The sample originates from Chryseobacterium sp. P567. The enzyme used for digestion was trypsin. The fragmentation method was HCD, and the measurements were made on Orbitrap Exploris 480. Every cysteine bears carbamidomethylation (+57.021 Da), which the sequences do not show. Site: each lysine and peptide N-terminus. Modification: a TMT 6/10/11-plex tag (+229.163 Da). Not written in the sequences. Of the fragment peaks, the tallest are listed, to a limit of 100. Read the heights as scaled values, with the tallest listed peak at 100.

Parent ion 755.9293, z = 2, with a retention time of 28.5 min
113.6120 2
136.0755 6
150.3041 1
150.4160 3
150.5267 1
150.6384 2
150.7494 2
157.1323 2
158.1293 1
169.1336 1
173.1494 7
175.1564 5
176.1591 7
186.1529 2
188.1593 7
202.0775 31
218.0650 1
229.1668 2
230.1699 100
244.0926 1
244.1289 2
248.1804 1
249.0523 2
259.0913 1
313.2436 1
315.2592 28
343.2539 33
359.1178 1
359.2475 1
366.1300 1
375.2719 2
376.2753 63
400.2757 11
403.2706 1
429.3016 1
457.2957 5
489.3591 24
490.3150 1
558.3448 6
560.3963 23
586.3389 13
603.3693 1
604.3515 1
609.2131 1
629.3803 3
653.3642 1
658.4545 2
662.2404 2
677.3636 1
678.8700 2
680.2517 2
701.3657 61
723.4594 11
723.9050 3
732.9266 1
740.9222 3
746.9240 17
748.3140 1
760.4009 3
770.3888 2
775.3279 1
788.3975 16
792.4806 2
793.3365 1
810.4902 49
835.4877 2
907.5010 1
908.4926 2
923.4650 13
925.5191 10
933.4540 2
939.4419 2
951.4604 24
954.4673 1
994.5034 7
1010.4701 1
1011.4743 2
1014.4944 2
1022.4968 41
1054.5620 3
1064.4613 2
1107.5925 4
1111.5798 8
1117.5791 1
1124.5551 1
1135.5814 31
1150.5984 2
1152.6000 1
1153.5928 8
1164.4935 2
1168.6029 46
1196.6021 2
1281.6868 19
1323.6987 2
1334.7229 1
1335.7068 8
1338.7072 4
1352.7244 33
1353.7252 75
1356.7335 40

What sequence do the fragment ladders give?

The precursor ion (m/z 755.9293, charge 2+) has a neutral mass of 1509.844 Da.

Beginning at water plus a proton (19.018), read the y ions from the C-terminus:
y1 376.2753: +357.2575 = K(+229.16)
y2 489.3591: +113.0838 = L/I
y3 560.3963: +71.0372 = A
y4 723.4594: +163.0631 = Y
y5 810.4902: +87.0308 = S
y6 925.5191: +115.0289 = D
y7 1054.5620: +129.0429 = E
y8 1111.5798: +57.0178 = G
y9 1168.6029: +57.0231 = G
Beyond the last y ion, up to the whole peptide (MH+): 342.25 = L/I with the terminal +229.16

Series: b; read from: N-terminus; start: a proton (1.007):
b1 343.2539: +342.2466 = L/I with the terminal +229.16
b2 400.2757: +57.0218 = G
b3 457.2957: +57.0200 = G
b4 586.3389: +129.0432 = E
b5 701.3657: +115.0268 = D
b6 788.3975: +87.0318 = S
b7 951.4604: +163.0629 = Y
b8 1022.4968: +71.0364 = A
b9 1135.5814: +113.0846 = L/I
Subtract the last b ion from the whole peptide (MH+, less water): 357.26 = K(+229.16)

The assignment is IGGEDSYAIK, and calculation gives its mass as 1509.844 Da. Caveat: nothing in these steps tells L from I.

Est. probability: 99%
Explained peaks:
376.2753: y1
489.3591: y2
560.3963: y3
723.4594: y4
810.4902: y5
925.5191: y6
1054.5620: y7
1111.5798: y8
1168.6029: y9
343.2539: b1
400.2757: b2
457.2957: b3
586.3389: b4
701.3657: b5
788.3975: b6
951.4604: b7
1022.4968: b8
1135.5814: b9
359.2475: y1-NH3
792.4806: y5-H2O
907.5010: y6-H2O
908.4926: y6-NH3
1150.5984: y9-H2O
770.3888: b6-H2O
933.4540: b7-H2O
1117.5791: b9-H2O
315.2592: a1
429.3016: a3
558.3448: a4
760.4009: a6
923.4650: a7
994.5034: a8
1107.5925: a9
746.9240: parent-H2O 2+
244.0926: GGE internal
359.1178: GGED internal
366.1300: DSY internal
136.0755: Imm-Y
230.1699: cleaved tag